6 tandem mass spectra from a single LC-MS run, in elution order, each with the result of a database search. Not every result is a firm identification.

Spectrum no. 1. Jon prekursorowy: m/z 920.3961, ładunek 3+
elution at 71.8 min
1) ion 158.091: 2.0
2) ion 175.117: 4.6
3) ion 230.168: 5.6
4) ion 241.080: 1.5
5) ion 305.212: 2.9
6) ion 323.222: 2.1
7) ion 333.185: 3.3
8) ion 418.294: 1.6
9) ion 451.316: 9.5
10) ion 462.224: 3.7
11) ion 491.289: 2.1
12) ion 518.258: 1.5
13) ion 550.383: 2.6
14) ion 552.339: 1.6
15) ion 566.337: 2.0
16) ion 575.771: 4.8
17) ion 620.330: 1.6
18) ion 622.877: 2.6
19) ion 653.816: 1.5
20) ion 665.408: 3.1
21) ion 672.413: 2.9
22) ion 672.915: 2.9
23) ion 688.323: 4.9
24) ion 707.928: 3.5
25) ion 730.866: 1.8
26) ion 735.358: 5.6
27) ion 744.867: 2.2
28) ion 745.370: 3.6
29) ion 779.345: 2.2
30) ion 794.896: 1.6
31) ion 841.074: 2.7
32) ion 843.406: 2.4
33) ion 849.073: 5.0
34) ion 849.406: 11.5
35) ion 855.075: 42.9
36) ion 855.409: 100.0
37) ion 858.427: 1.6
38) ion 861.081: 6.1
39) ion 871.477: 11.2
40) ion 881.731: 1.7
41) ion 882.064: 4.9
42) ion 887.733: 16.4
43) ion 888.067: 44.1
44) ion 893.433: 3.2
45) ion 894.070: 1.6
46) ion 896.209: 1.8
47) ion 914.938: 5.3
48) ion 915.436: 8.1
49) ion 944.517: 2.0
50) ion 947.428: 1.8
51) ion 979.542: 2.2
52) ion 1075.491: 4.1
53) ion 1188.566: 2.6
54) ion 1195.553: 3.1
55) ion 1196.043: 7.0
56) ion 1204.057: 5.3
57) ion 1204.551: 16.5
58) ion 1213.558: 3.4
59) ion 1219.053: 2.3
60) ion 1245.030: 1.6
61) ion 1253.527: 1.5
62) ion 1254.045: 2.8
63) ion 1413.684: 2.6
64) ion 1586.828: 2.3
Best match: (tmtpro)-WEDGSRDGVS(ph)LGAVS(ph)STEEASR, highly likely, 90% or (tmtpro)-WEDGSRDGVS(ph)LGAVSS(ph)TEEASR, less likely, 5%
The doubt is over which residue is modified.
Organism: Homo sapiens; Observed mass: 2758.166 Da
Marked peaks, assuming the first:
1) ion 158.091: 2.0 <y1-NH3>
2) ion 175.117: 4.6 <y1>
3) ion 230.168: 5.6 <unknown>
4) ion 241.080: 1.5 <unknown>
5) ion 305.212: 2.9 <cleaved tag>
6) ion 323.222: 2.1 <unknown>
7) ion 333.185: 3.3 <y3>
8) ion 418.294: 1.6 <unknown>
9) ion 451.316: 9.5 <unknown>
10) ion 462.224: 3.7 <y4>
11) ion 491.289: 2.1 <b1>
12) ion 518.258: 1.5 <b6 2+>
13) ion 550.383: 2.6 <unknown>
14) ion 552.339: 1.6 <unknown>
15) ion 566.337: 2.0 <unknown>
16) ion 575.771: 4.8 <b7 2+>
17) ion 620.330: 1.6 <b2>
18) ion 622.877: 2.6 <unknown>
19) ion 653.816: 1.5 <b9 2+>
20) ion 665.408: 3.1 <unknown>
21) ion 672.413: 2.9 <unknown>
22) ion 672.915: 2.9 <unknown>
23) ion 688.323: 4.9 <b10-H3PO4 2+>
24) ion 707.928: 3.5 <unknown>
25) ion 730.866: 1.8 <unknown>
26) ion 735.358: 5.6 <b3>
27) ion 744.867: 2.2 <b11-H3PO4 2+>
28) ion 745.370: 3.6 <b11-H3PO4 2+ isotope>
29) ion 779.345: 2.2 <y7>
30) ion 794.896: 1.6 <unknown>
31) ion 841.074: 2.7 <unknown>
32) ion 843.406: 2.4 <unknown>
33) ion 849.073: 5.0 <unknown>
34) ion 849.406: 11.5 <unknown>
35) ion 855.075: 42.9 <unknown>
36) ion 855.409: 100.0 <unknown>
37) ion 858.427: 1.6 <b14-H3PO4 2+>
38) ion 861.081: 6.1 <unknown>
39) ion 871.477: 11.2 <unknown>
40) ion 881.731: 1.7 <unknown>
41) ion 882.064: 4.9 <unknown>
42) ion 887.733: 16.4 <p-H3PO4 3+>
43) ion 888.067: 44.1 <p-H3PO4 3+ isotope>
44) ion 893.433: 3.2 <unknown>
45) ion 894.070: 1.6 <unknown>
46) ion 896.209: 1.8 <unknown>
47) ion 914.938: 5.3 <unknown>
48) ion 915.436: 8.1 <unknown>
49) ion 944.517: 2.0 <unknown>
50) ion 947.428: 1.8 <y9-H3PO4>
51) ion 979.542: 2.2 <unknown>
52) ion 1075.491: 4.1 <y11-H3PO4>
53) ion 1188.566: 2.6 <y12-H3PO4>
54) ion 1195.553: 3.1 <unknown>
55) ion 1196.043: 7.0 <unknown>
56) ion 1204.057: 5.3 <unknown>
57) ion 1204.551: 16.5 <unknown>
58) ion 1213.558: 3.4 <unknown>
59) ion 1219.053: 2.3 <unknown>
60) ion 1245.030: 1.6 <unknown>
61) ion 1253.527: 1.5 <unknown>
62) ion 1254.045: 2.8 <unknown>
63) ion 1413.684: 2.6 <unknown>
64) ion 1586.828: 2.3 <unknown>

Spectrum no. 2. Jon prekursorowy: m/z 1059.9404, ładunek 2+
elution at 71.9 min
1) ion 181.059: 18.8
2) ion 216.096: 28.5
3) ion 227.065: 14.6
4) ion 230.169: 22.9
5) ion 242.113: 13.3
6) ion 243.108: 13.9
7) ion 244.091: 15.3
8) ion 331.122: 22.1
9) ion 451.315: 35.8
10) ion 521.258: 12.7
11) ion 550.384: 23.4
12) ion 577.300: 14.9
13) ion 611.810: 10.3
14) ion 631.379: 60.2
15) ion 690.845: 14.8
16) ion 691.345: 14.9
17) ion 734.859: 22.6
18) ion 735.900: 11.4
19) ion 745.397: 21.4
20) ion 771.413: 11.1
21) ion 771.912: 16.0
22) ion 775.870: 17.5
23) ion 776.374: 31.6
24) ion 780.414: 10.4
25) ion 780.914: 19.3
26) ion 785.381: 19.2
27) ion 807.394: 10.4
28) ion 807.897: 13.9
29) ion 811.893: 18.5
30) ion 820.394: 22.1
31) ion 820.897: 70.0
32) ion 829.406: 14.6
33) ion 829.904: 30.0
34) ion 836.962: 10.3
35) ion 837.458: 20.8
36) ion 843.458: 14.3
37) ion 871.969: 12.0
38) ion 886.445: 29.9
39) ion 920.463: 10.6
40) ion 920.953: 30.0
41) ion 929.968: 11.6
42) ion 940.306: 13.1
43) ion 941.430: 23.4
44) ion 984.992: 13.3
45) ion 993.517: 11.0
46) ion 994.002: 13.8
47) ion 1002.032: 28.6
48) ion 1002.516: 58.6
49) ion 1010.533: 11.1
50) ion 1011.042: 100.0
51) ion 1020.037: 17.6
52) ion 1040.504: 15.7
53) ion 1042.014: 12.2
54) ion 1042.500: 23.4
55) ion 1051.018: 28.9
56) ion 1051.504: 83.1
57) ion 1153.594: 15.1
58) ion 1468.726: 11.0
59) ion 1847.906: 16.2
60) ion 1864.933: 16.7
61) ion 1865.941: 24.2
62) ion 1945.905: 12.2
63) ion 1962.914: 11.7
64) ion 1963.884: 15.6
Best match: (ac)-S(ph)DQDHSMDEMTAVVK(tmtpro), about even, 55% or (ac)-SDQDHS(ph)MDEMTAVVK(tmtpro), less likely, 35%
The doubt is over which residue is modified.
Observed mass: 2117.866 Da
Marked peaks, assuming the first:
1) ion 181.059: 18.8 <unknown>
2) ion 216.096: 28.5 <unknown>
3) ion 227.065: 14.6 <b2-H3PO4>
4) ion 230.169: 22.9 <unknown>
5) ion 242.113: 13.3 <unknown>
6) ion 243.108: 13.9 <unknown>
7) ion 244.091: 15.3 <unknown>
8) ion 331.122: 22.1 <unknown>
9) ion 451.315: 35.8 <y1>
10) ion 521.258: 12.7 <unknown>
11) ion 550.384: 23.4 <y2>
12) ion 577.300: 14.9 <unknown>
13) ion 611.810: 10.3 <unknown>
14) ion 631.379: 60.2 <unknown>
15) ion 690.845: 14.8 <unknown>
16) ion 691.345: 14.9 <unknown>
17) ion 734.859: 22.6 <unknown>
18) ion 735.900: 11.4 <unknown>
19) ion 745.397: 21.4 <unknown>
20) ion 771.413: 11.1 <unknown>
21) ion 771.912: 16.0 <unknown>
22) ion 775.870: 17.5 <unknown>
23) ion 776.374: 31.6 <unknown>
24) ion 780.414: 10.4 <unknown>
25) ion 780.914: 19.3 <unknown>
26) ion 785.381: 19.2 <unknown>
27) ion 807.394: 10.4 <unknown>
28) ion 807.897: 13.9 <unknown>
29) ion 811.893: 18.5 <unknown>
30) ion 820.394: 22.1 <unknown>
31) ion 820.897: 70.0 <unknown>
32) ion 829.406: 14.6 <unknown>
33) ion 829.904: 30.0 <unknown>
34) ion 836.962: 10.3 <unknown>
35) ion 837.458: 20.8 <unknown>
36) ion 843.458: 14.3 <unknown>
37) ion 871.969: 12.0 <unknown>
38) ion 886.445: 29.9 <unknown>
39) ion 920.463: 10.6 <unknown>
40) ion 920.953: 30.0 <unknown>
41) ion 929.968: 11.6 <unknown>
42) ion 940.306: 13.1 <b8-H3PO4>
43) ion 941.430: 23.4 <unknown>
44) ion 984.992: 13.3 <unknown>
45) ion 993.517: 11.0 <unknown>
46) ion 994.002: 13.8 <unknown>
47) ion 1002.032: 28.6 <unknown>
48) ion 1002.516: 58.6 <unknown>
49) ion 1010.533: 11.1 <unknown>
50) ion 1011.042: 100.0 <unknown>
51) ion 1020.037: 17.6 <unknown>
52) ion 1040.504: 15.7 <unknown>
53) ion 1042.014: 12.2 <unknown>
54) ion 1042.500: 23.4 <unknown>
55) ion 1051.018: 28.9 <unknown>
56) ion 1051.504: 83.1 <unknown>
57) ion 1153.594: 15.1 <unknown>
58) ion 1468.726: 11.0 <unknown>
59) ion 1847.906: 16.2 <unknown>
60) ion 1864.933: 16.7 <unknown>
61) ion 1865.941: 24.2 <unknown>
62) ion 1945.905: 12.2 <unknown>
63) ion 1962.914: 11.7 <unknown>
64) ion 1963.884: 15.6 <unknown>

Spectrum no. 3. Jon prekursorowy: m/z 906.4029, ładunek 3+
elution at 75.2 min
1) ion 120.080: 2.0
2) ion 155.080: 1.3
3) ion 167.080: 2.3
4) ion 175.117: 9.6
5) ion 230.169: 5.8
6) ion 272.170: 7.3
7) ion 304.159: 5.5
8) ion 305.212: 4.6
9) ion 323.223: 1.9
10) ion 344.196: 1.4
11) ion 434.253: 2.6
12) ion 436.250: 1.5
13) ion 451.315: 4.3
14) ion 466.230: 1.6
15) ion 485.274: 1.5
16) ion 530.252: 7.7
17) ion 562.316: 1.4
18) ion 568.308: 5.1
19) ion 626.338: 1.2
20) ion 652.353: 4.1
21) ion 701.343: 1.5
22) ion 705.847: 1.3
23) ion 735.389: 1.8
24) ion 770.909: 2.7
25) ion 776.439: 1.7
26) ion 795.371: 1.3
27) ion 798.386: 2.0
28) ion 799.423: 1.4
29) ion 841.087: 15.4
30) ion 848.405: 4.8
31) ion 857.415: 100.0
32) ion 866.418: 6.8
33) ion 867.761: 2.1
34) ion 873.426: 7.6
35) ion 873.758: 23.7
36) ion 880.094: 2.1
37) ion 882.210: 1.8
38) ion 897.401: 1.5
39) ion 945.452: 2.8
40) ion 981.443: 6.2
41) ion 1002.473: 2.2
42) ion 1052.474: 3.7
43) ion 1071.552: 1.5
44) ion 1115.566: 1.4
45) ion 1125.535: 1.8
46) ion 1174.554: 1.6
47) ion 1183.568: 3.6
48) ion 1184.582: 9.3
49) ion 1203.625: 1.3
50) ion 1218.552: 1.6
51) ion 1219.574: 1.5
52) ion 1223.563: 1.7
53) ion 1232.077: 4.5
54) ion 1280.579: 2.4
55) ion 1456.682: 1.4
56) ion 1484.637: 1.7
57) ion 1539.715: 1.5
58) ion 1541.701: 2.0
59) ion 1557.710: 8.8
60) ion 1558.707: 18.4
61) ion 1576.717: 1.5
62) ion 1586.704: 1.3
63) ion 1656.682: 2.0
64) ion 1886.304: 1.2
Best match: (tmtpro)-METEADAPS(ph)PAPS(ph)LGERLEPR, highly likely, 90%
Organism: Homo sapiens; Observed mass: 2716.187 Da
Marked peaks:
1) ion 120.080: 2.0 <unknown>
2) ion 155.080: 1.3 <unknown>
3) ion 167.080: 2.3 <unknown>
4) ion 175.117: 9.6 <y1>
5) ion 230.169: 5.8 <unknown>
6) ion 272.170: 7.3 <y2>
7) ion 304.159: 5.5 <unknown>
8) ion 305.212: 4.6 <cleaved tag>
9) ion 323.223: 1.9 <unknown>
10) ion 344.196: 1.4 <unknown>
11) ion 434.253: 2.6 <unknown>
12) ion 436.250: 1.5 <b1>
13) ion 451.315: 4.3 <unknown>
14) ion 466.230: 1.6 <unknown>
15) ion 485.274: 1.5 <y8 2+>
16) ion 530.252: 7.7 <unknown>
17) ion 562.316: 1.4 <unknown>
18) ion 568.308: 5.1 <y10-H3PO4 2+>
19) ion 626.338: 1.2 <unknown>
20) ion 652.353: 4.1 <y12-H3PO4 2+>
21) ion 701.343: 1.5 <y12 2+>
22) ion 705.847: 1.3 <unknown>
23) ion 735.389: 1.8 <unknown>
24) ion 770.909: 2.7 <unknown>
25) ion 776.439: 1.7 <unknown>
26) ion 795.371: 1.3 <unknown>
27) ion 798.386: 2.0 <unknown>
28) ion 799.423: 1.4 <unknown>
29) ion 841.087: 15.4 <unknown>
30) ion 848.405: 4.8 <b5-H2O>
31) ion 857.415: 100.0 <unknown>
32) ion 866.418: 6.8 <b5>
33) ion 867.761: 2.1 <unknown>
34) ion 873.426: 7.6 <unknown>
35) ion 873.758: 23.7 <unknown>
36) ion 880.094: 2.1 <unknown>
37) ion 882.210: 1.8 <unknown>
38) ion 897.401: 1.5 <unknown>
39) ion 945.452: 2.8 <unknown>
40) ion 981.443: 6.2 <b6>
41) ion 1002.473: 2.2 <unknown>
42) ion 1052.474: 3.7 <b7>
43) ion 1071.552: 1.5 <unknown>
44) ion 1115.566: 1.4 <unknown>
45) ion 1125.535: 1.8 <unknown>
46) ion 1174.554: 1.6 <unknown>
47) ion 1183.568: 3.6 <unknown>
48) ion 1184.582: 9.3 <unknown>
49) ion 1203.625: 1.3 <unknown>
50) ion 1218.552: 1.6 <b9-H3PO4>
51) ion 1219.574: 1.5 <unknown>
52) ion 1223.563: 1.7 <unknown>
53) ion 1232.077: 4.5 <unknown>
54) ion 1280.579: 2.4 <unknown>
55) ion 1456.682: 1.4 <unknown>
56) ion 1484.637: 1.7 <unknown>
57) ion 1539.715: 1.5 <unknown>
58) ion 1541.701: 2.0 <unknown>
59) ion 1557.710: 8.8 <unknown>
60) ion 1558.707: 18.4 <unknown>
61) ion 1576.717: 1.5 <unknown>
62) ion 1586.704: 1.3 <unknown>
63) ion 1656.682: 2.0 <unknown>
64) ion 1886.304: 1.2 <unknown>

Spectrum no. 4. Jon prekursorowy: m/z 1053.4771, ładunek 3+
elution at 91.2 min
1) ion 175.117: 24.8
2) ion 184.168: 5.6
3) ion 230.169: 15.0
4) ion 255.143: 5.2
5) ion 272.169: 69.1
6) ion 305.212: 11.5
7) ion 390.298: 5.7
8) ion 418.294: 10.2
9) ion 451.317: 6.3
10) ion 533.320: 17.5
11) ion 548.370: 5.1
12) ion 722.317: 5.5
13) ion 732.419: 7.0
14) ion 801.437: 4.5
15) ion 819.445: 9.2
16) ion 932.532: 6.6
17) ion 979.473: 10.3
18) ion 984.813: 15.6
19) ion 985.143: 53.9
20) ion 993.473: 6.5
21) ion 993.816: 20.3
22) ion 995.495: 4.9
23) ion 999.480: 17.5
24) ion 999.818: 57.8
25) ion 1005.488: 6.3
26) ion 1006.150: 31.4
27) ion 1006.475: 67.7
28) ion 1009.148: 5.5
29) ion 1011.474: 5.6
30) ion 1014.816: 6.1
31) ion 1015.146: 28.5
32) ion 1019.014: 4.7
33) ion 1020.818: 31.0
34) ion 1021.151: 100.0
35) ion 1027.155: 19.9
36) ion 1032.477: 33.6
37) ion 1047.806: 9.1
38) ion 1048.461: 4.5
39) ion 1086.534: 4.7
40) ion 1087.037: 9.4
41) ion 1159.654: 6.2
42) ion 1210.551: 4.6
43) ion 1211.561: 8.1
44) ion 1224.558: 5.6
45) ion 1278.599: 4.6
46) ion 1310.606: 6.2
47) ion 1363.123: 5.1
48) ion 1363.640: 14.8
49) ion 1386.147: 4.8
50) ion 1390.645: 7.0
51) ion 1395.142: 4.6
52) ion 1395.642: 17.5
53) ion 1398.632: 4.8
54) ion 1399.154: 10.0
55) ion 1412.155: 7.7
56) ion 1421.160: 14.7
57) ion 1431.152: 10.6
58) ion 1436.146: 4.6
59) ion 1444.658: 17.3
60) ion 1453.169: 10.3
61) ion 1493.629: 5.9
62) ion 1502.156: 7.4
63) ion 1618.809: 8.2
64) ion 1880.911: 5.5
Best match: (tmtpro)-LDAQSLNLSQEDFDRYM(ox)SGQTS(ph)PR, more likely than not, 75% or (tmtpro)-LDAQSLNLSQEDFDRYM(ox)S(ph)GQTSPR, less likely, 10%
The doubt is over which residue is modified.
Observed mass: 3157.409 Da
Marked peaks, assuming the first:
1) ion 175.117: 24.8 <y1>
2) ion 184.168: 5.6 <unknown>
3) ion 230.169: 15.0 <unknown>
4) ion 255.143: 5.2 <y2-NH3>
5) ion 272.169: 69.1 <y2>
6) ion 305.212: 11.5 <cleaved tag>
7) ion 390.298: 5.7 <a1>
8) ion 418.294: 10.2 <b1>
9) ion 451.317: 6.3 <unknown>
10) ion 533.320: 17.5 <b2>
11) ion 548.370: 5.1 <unknown>
12) ion 722.317: 5.5 <unknown>
13) ion 732.419: 7.0 <b4>
14) ion 801.437: 4.5 <b5-H2O>
15) ion 819.445: 9.2 <b5>
16) ion 932.532: 6.6 <b6>
17) ion 979.473: 10.3 <unknown>
18) ion 984.813: 15.6 <unknown>
19) ion 985.143: 53.9 <unknown>
20) ion 993.473: 6.5 <unknown>
21) ion 993.816: 20.3 <unknown>
22) ion 995.495: 4.9 <unknown>
23) ion 999.480: 17.5 <unknown>
24) ion 999.818: 57.8 <unknown>
25) ion 1005.488: 6.3 <unknown>
26) ion 1006.150: 31.4 <unknown>
27) ion 1006.475: 67.7 <unknown>
28) ion 1009.148: 5.5 <unknown>
29) ion 1011.474: 5.6 <unknown>
30) ion 1014.816: 6.1 <unknown>
31) ion 1015.146: 28.5 <unknown>
32) ion 1019.014: 4.7 <b15 2+>
33) ion 1020.818: 31.0 <p-H3PO4 3+>
34) ion 1021.151: 100.0 <p-H3PO4 3+ isotope>
35) ion 1027.155: 19.9 <unknown>
36) ion 1032.477: 33.6 <unknown>
37) ion 1047.806: 9.1 <p-NH3 3+>
38) ion 1048.461: 4.5 <unknown>
39) ion 1086.534: 4.7 <unknown>
40) ion 1087.037: 9.4 <unknown>
41) ion 1159.654: 6.2 <b8>
42) ion 1210.551: 4.6 <unknown>
43) ion 1211.561: 8.1 <unknown>
44) ion 1224.558: 5.6 <unknown>
45) ion 1278.599: 4.6 <unknown>
46) ion 1310.606: 6.2 <unknown>
47) ion 1363.123: 5.1 <unknown>
48) ion 1363.640: 14.8 <unknown>
49) ion 1386.147: 4.8 <unknown>
50) ion 1390.645: 7.0 <unknown>
51) ion 1395.142: 4.6 <b22-H3PO4 2+>
52) ion 1395.642: 17.5 <unknown>
53) ion 1398.632: 4.8 <unknown>
54) ion 1399.154: 10.0 <unknown>
55) ion 1412.155: 7.7 <unknown>
56) ion 1421.160: 14.7 <unknown>
57) ion 1431.152: 10.6 <unknown>
58) ion 1436.146: 4.6 <unknown>
59) ion 1444.658: 17.3 <unknown>
60) ion 1453.169: 10.3 <unknown>
61) ion 1493.629: 5.9 <unknown>
62) ion 1502.156: 7.4 <unknown>
63) ion 1618.809: 8.2 <b12>
64) ion 1880.911: 5.5 <b14>

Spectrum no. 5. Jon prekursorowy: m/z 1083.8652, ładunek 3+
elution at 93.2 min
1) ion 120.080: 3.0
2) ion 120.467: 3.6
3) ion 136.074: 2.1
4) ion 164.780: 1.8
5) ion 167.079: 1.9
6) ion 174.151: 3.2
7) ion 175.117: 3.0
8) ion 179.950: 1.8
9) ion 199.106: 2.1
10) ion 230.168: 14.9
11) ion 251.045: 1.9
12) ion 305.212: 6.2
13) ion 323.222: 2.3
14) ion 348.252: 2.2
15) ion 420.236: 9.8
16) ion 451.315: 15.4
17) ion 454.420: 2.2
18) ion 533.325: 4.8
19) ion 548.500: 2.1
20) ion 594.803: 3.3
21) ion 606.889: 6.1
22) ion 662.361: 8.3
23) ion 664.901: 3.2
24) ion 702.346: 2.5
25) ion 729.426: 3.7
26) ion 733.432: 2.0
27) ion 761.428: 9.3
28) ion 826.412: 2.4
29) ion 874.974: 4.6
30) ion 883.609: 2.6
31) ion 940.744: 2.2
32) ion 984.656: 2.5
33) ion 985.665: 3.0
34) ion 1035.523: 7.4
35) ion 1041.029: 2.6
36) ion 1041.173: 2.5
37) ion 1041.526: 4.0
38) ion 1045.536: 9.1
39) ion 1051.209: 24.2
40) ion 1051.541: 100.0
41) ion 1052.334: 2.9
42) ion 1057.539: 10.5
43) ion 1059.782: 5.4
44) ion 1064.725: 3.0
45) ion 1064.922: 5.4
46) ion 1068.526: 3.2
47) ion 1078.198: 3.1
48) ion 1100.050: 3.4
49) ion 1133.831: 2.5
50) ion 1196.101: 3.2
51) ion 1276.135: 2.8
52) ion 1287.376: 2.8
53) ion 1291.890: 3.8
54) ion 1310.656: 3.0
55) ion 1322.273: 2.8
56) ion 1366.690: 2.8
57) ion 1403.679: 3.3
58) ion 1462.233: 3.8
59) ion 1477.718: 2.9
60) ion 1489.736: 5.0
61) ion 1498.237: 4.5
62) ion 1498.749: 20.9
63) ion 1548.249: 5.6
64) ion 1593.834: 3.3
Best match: (tmtpro)-DIEVLS(ph)EDTDYEEDEVTK(tmtpro)K(tmtpro), more likely than not, 70% or (tmtpro)-DIEVLSEDT(ph)DYEEDEVTK(tmtpro)K(tmtpro), less likely, 30%
The doubt is over which residue is modified.
Organism: Homo sapiens; Observed mass: 3248.574 Da
Marked peaks, assuming the first:
1) ion 120.080: 3.0 <unknown>
2) ion 120.467: 3.6 <unknown>
3) ion 136.074: 2.1 <Y immonium>
4) ion 164.780: 1.8 <unknown>
5) ion 167.079: 1.9 <unknown>
6) ion 174.151: 3.2 <unknown>
7) ion 175.117: 3.0 <unknown>
8) ion 179.950: 1.8 <unknown>
9) ion 199.106: 2.1 <unknown>
10) ion 230.168: 14.9 <unknown>
11) ion 251.045: 1.9 <unknown>
12) ion 305.212: 6.2 <cleaved tag>
13) ion 323.222: 2.3 <unknown>
14) ion 348.252: 2.2 <unknown>
15) ion 420.236: 9.8 <b1>
16) ion 451.315: 15.4 <y1>
17) ion 454.420: 2.2 <unknown>
18) ion 533.325: 4.8 <b2>
19) ion 548.500: 2.1 <unknown>
20) ion 594.803: 3.3 <unknown>
21) ion 606.889: 6.1 <y5 2+>
22) ion 662.361: 8.3 <b3>
23) ion 664.901: 3.2 <unknown>
24) ion 702.346: 2.5 <unknown>
25) ion 729.426: 3.7 <unknown>
26) ion 733.432: 2.0 <a4>
27) ion 761.428: 9.3 <b4>
28) ion 826.412: 2.4 <unknown>
29) ion 874.974: 4.6 <y9 2+>
30) ion 883.609: 2.6 <y2>
31) ion 940.744: 2.2 <unknown>
32) ion 984.656: 2.5 <y3>
33) ion 985.665: 3.0 <y3 isotope>
34) ion 1035.523: 7.4 <unknown>
35) ion 1041.029: 2.6 <unknown>
36) ion 1041.173: 2.5 <unknown>
37) ion 1041.526: 4.0 <unknown>
38) ion 1045.536: 9.1 <unknown>
39) ion 1051.209: 24.2 <p-H3PO4 3+>
40) ion 1051.541: 100.0 <unknown>
41) ion 1052.334: 2.9 <unknown>
42) ion 1057.539: 10.5 <unknown>
43) ion 1059.782: 5.4 <unknown>
44) ion 1064.725: 3.0 <unknown>
45) ion 1064.922: 5.4 <unknown>
46) ion 1068.526: 3.2 <unknown>
47) ion 1078.198: 3.1 <p-NH3 3+>
48) ion 1100.050: 3.4 <unknown>
49) ion 1133.831: 2.5 <unknown>
50) ion 1196.101: 3.2 <y15-H3PO4 2+>
51) ion 1276.135: 2.8 <unknown>
52) ion 1287.376: 2.8 <unknown>
53) ion 1291.890: 3.8 <unknown>
54) ion 1310.656: 3.0 <unknown>
55) ion 1322.273: 2.8 <unknown>
56) ion 1366.690: 2.8 <y18-H3PO4 2+>
57) ion 1403.679: 3.3 <b10-H3PO4>
58) ion 1462.233: 3.8 <unknown>
59) ion 1477.718: 2.9 <unknown>
60) ion 1489.736: 5.0 <unknown>
61) ion 1498.237: 4.5 <unknown>
62) ion 1498.749: 20.9 <unknown>
63) ion 1548.249: 5.6 <unknown>
64) ion 1593.834: 3.3 <unknown>

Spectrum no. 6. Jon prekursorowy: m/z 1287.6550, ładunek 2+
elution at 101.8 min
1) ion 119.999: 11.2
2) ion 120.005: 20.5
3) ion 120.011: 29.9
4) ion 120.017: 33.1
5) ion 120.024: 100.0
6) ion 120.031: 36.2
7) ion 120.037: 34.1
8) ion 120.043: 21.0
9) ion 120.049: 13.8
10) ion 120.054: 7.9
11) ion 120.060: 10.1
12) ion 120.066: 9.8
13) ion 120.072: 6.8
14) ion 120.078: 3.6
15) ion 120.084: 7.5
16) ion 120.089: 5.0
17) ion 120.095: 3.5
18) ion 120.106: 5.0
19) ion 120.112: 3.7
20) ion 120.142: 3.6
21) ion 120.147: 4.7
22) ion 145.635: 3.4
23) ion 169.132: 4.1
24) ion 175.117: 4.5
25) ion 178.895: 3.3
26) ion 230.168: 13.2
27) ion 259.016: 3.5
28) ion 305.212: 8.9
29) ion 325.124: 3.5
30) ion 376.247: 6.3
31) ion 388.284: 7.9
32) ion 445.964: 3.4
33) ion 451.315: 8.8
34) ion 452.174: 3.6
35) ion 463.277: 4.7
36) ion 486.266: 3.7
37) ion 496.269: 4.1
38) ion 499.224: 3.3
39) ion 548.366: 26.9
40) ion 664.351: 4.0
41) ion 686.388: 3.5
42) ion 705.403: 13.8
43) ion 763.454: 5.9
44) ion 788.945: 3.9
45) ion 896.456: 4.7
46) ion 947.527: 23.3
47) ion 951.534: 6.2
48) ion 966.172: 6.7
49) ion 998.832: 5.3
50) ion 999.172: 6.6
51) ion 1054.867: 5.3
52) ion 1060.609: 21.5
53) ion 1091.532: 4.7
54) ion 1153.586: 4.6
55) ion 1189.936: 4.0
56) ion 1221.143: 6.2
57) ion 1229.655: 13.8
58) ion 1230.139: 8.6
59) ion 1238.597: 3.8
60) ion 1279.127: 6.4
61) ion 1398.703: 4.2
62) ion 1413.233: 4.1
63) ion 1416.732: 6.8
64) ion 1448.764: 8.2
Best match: (tmtpro)-ASLELELPSS(ph)PDSTGGTPK(tmtpro), more likely than not, 75% or (tmtpro)-ASLELELPS(ph)SPDSTGGTPK(tmtpro), less likely, 20%
The doubt is over which residue is modified.
Observed mass: 2573.295 Da
Marked peaks, assuming the first:
1) ion 119.999: 11.2 <unknown>
2) ion 120.005: 20.5 <unknown>
3) ion 120.011: 29.9 <unknown>
4) ion 120.017: 33.1 <unknown>
5) ion 120.024: 100.0 <unknown>
6) ion 120.031: 36.2 <unknown>
7) ion 120.037: 34.1 <unknown>
8) ion 120.043: 21.0 <unknown>
9) ion 120.049: 13.8 <unknown>
10) ion 120.054: 7.9 <unknown>
11) ion 120.060: 10.1 <unknown>
12) ion 120.066: 9.8 <unknown>
13) ion 120.072: 6.8 <unknown>
14) ion 120.078: 3.6 <unknown>
15) ion 120.084: 7.5 <unknown>
16) ion 120.089: 5.0 <unknown>
17) ion 120.095: 3.5 <unknown>
18) ion 120.106: 5.0 <unknown>
19) ion 120.112: 3.7 <unknown>
20) ion 120.142: 3.6 <unknown>
21) ion 120.147: 4.7 <unknown>
22) ion 145.635: 3.4 <unknown>
23) ion 169.132: 4.1 <unknown>
24) ion 175.117: 4.5 <unknown>
25) ion 178.895: 3.3 <unknown>
26) ion 230.168: 13.2 <unknown>
27) ion 259.016: 3.5 <unknown>
28) ion 305.212: 8.9 <cleaved tag>
29) ion 325.124: 3.5 <unknown>
30) ion 376.247: 6.3 <b1>
31) ion 388.284: 7.9 <unknown>
32) ion 445.964: 3.4 <unknown>
33) ion 451.315: 8.8 <y1>
34) ion 452.174: 3.6 <unknown>
35) ion 463.277: 4.7 <b2>
36) ion 486.266: 3.7 <unknown>
37) ion 496.269: 4.1 <unknown>
38) ion 499.224: 3.3 <unknown>
39) ion 548.366: 26.9 <y2>
40) ion 664.351: 4.0 <unknown>
41) ion 686.388: 3.5 <unknown>
42) ion 705.403: 13.8 <b4>
43) ion 763.454: 5.9 <y5>
44) ion 788.945: 3.9 <unknown>
45) ion 896.456: 4.7 <unknown>
46) ion 947.527: 23.3 <b6>
47) ion 951.534: 6.2 <y7>
48) ion 966.172: 6.7 <unknown>
49) ion 998.832: 5.3 <unknown>
50) ion 999.172: 6.6 <unknown>
51) ion 1054.867: 5.3 <unknown>
52) ion 1060.609: 21.5 <b7>
53) ion 1091.532: 4.7 <unknown>
54) ion 1153.586: 4.6 <unknown>
55) ion 1189.936: 4.0 <unknown>
56) ion 1221.143: 6.2 <unknown>
57) ion 1229.655: 13.8 <unknown>
58) ion 1230.139: 8.6 <unknown>
59) ion 1238.597: 3.8 <unknown>
60) ion 1279.127: 6.4 <p-NH3 2+>
61) ion 1398.703: 4.2 <unknown>
62) ion 1413.233: 4.1 <unknown>
63) ion 1416.732: 6.8 <unknown>
64) ion 1448.764: 8.2 <unknown>

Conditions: The study's record names Homo sapiens and Bos taurus. Experimental condition: strain: Expi293; material: cell line tryptic peptides; treatment: pooled quench conditions; extract: phosphopeptide enriched (Zr IMAC); pooled channels: Tris, hydroxylamine, methylamine quench. The proteins had been digested by trypsin. Spectra from Orbitrap Ascend, fragmentation method HCD.